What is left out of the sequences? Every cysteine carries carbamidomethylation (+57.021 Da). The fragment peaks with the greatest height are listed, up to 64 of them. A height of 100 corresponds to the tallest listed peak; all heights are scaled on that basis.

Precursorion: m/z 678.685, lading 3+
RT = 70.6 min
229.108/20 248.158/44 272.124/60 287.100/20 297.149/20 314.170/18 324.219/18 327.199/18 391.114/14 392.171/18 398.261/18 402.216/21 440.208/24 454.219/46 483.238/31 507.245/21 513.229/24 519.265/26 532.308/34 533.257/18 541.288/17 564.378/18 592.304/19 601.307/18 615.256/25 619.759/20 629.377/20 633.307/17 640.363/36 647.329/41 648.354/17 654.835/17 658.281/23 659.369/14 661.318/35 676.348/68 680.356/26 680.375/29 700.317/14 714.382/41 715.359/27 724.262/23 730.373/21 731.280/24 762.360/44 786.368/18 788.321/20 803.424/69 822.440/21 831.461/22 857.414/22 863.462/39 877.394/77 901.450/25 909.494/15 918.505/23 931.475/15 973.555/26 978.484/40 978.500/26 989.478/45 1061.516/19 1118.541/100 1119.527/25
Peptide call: ALEVLNYLGALDDDGNLTK (prob. 0.99)
Chemical formula: C89H144N22O32 | Calculated monoisotopic mass: 2033.0317 Da | Explained intensity: 29% | Precursor neutral mass: 2033.033 Da | Residues whose order the peaks leave open: A1-E3, V4-N6, A10-L11, G15-L17, T18-K19
Explained peaks: 248.158 is y2, 532.308 is y5, 647.329 is y6, 762.360 is y7, 877.394 is y8, 1061.516 is y10, 1118.541 is y11, 314.170 is b3, 640.363 is b6, 803.424 is b7, 287.100 is int(DGN), 327.199 is int(VLN)

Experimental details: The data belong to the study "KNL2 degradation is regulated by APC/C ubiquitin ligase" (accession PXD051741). Taxonomy: Arabidopsis thaliana. Sample conditions: extract: IgG bead affinity purification, in-gel tryptic digest. Protein cleavage by trypsin. The instrument was maXis.